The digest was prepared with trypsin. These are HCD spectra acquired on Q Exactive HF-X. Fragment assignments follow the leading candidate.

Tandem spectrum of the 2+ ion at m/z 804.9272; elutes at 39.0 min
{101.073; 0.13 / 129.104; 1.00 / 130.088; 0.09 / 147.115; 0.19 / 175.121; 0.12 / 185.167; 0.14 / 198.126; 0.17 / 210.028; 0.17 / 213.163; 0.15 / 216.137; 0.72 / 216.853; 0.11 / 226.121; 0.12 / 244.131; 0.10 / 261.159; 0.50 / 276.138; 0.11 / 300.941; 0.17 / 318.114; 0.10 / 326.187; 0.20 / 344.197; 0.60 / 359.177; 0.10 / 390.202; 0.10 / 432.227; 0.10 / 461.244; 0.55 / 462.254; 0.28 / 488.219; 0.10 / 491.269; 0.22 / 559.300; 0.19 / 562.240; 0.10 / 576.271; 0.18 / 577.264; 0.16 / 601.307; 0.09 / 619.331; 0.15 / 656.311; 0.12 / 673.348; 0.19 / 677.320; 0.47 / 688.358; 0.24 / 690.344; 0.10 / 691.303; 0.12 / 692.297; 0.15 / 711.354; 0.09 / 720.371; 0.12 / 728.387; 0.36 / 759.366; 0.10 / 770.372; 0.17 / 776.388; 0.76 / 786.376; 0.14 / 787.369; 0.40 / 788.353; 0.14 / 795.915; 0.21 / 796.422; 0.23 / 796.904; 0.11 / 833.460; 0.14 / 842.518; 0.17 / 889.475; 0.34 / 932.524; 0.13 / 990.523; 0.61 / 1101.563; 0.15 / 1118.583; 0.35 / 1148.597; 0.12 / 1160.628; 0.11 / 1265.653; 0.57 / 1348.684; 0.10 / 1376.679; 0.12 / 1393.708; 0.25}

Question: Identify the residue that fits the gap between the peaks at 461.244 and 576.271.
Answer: The observed gap, 115.027, agrees with the residue mass of aspartate (D), 115.027.

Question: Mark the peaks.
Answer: immonium Q 101.073 | y1-H2O+ 129.104 | y1-NH3+ 130.088 | y1+ 147.115 | int(IV-CO) 185.167 | b2-H2O+ 198.126 | int(IV) 213.163 | b2+ 216.137 | y2-NH3+ 244.131 | y2+ 261.159 | int(QF) 276.138 | b3-H2O+ 326.187 | b3+ 344.197 | y3+ 390.202 | y4+ 461.244 | b4+ 491.269 | y5+ 576.271 | b5+ 619.331 | y6+ 677.320 | y12-H2O++ 688.358 | b6+ 720.371 | y7-NH3+ 759.366 | y7+ 776.388 | precursor-H2O++ 795.915 | precursor-NH3++ 796.422 | b7+ 833.460 | y8+ 889.475 | b8+ 932.524 | y9+ 990.523 | y10-NH3+ 1101.563 | y10+ 1118.583 | b10+ 1148.597 | y11+ 1265.653 | b12+ 1348.684 | y12-NH3+ 1376.679 | y12+ 1393.708

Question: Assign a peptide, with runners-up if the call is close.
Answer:
* SKQFQTIVTDAENK, 99%

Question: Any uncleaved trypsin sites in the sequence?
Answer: The peptide has 1, after K2.

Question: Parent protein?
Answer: Phosphoserine aminotransferase (serC, A0AB35FZ72, Leuconostoc gelidum), residues 42 to 55 (other genes whose proteins hold it: 1).

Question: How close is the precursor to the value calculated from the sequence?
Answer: m/z calculated: 804.9150. Resulting error: +15.1 ppm.

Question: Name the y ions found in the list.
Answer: y1, y2, y3, y4, y5, y6, y7, y8, y9, y10, y11 and y12.